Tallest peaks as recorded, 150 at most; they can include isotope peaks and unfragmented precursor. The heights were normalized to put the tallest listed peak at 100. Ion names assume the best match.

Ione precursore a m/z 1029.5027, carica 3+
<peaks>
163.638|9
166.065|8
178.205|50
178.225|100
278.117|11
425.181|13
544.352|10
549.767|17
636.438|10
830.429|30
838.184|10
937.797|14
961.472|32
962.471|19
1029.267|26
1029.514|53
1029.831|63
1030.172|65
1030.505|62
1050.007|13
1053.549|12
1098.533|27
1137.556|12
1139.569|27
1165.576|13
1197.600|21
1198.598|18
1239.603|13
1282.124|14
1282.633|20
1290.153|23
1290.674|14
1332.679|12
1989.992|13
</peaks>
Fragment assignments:
* 830.429 = y8
* 961.472 = y9
* 1098.533 = y10
* 549.767 = y10^2
* 1197.600 = y11
* 1282.124 = y23^2
* 278.117 = b3
* 425.181 = b4
* 962.471 = y9 M+1
* 1198.598 = y11 M+1
* 1282.633 = y23^2 M+1
Assignment: GYGFVSFYNKLDAENAIVHMGGQWLGGR
Chance of being right: 90%
Chemical formula: C141H204N38O39S; Monoisotopic mass: 3085.4869 Da; Mass error: -0.2 ppm; Matched intensity: 26%; Bonds covered: 7 of 27; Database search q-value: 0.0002; Neutral mass: 3085.486 Da; Residues the ladder does not order: G1-G3, S6-I17, G21-R28

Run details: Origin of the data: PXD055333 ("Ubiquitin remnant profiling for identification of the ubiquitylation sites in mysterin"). Taxonomy: Homo sapiens. HEK293T lysates trypsin-digested; K-ε-GG ubiquitin remnant peptides enriched (PTMScan kit); EASY-nLC 1200 C18 120-min gradient; Orbitrap Fusion Lumos DDA, HCD 30%. Sample conditions: strain: HEK293T; material: cells; genotype: mysterin RING finger and RZ finger mutant (H4014N/H4509A) overexpression; extract: K-ε-GG ubiquitin remnant peptide enrichment. Enzyme: trypsin. Recorded with HCD fragmentation (instrument: Orbitrap Fusion Lumos).